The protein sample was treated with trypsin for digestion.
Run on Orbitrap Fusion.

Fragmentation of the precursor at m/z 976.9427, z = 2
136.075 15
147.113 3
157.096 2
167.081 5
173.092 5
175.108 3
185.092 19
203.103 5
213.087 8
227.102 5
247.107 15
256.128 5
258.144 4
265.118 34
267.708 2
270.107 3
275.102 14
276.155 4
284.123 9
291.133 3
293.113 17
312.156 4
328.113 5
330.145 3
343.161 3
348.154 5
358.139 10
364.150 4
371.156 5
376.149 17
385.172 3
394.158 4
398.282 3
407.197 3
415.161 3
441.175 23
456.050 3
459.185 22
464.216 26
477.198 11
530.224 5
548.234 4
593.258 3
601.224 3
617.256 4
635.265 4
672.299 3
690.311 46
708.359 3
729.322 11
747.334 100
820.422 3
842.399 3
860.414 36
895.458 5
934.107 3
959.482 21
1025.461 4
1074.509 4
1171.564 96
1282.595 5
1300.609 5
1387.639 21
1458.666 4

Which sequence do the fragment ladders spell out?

Precursor m/z = 976.9427, charge = 2+, neutral mass = 1951.871 Da.

The y series goes from the C-terminus, and its starting value is water plus a proton (19.018):
y1 147.113: +128.095 = K
y2 276.155: +129.042 = E
y3 407.197: +131.042 = M
y4 464.216: +57.019 = G
y5 593.258: +129.042 = E
y6 690.311: +97.053 = P
y7 747.334: +57.023 = G
y8 860.414: +113.080 = L/I
y9 959.482: +99.068 = V
y10 1074.509: +115.027 = D
y11 1171.564: +97.055 = P
y12 1300.609: +129.045 = E
y13 1387.639: +87.030 = S
y14 1458.666: +71.027 = A
The whole peptide (MH+) lies 494.21 above the last y ion, matching a gap that this step does not resolve

b fragments, read from the N-terminus, starting with one proton (1.007):
b2 293.113: +292.106 = possibly E + Y
b3 394.158: +101.045 = T

Given the precursor mass, the b ion at 394.158 and the y ion at 1458.666 break bonds that are 101.06 apart: T

Reading, N- to C-terminus: [292.106]TTASEPDVLGPEGMEK (unresolved stretches are given as masses). Read L as L or I.

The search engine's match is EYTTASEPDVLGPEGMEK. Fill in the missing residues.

EY accounts for the 292.106 gap (calc. 292.106).
Total: 1951.872 Da calculated, 1951.871 Da from the precursor.

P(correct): 99%
Ion assignments: {"147.113": "y1", "276.155": "y2", "407.197": "y3", "464.216": "y4", "593.258": "y5", "690.311": "y6", "747.334": "y7", "860.414": "y8", "959.482": "y9", "1074.509": "y10", "1171.564": "y11", "1300.609": "y12", "1387.639": "y13", "1458.666": "y14", "293.113": "b2", "394.158": "b3", "258.144": "y2-H2O", "672.299": "y6-H2O", "729.322": "y7-H2O", "842.399": "y8-H2O", "1282.595": "y12-H2O", "275.102": "b2-H2O", "376.149": "b3-H2O", "477.198": "b4-H2O", "548.234": "b5-H2O", "635.265": "b6-H2O", "265.118": "a2", "173.092": "internal TA", "175.108": "internal TT-CO", "185.092": "internal PD-CO", "203.103": "internal TT", "213.087": "internal PD", "227.102": "internal EP", "284.123": "internal GPE", "312.156": "internal PDV", "385.172": "internal ASEP", "415.161": "internal PEGM", "136.075": "immonium Y"}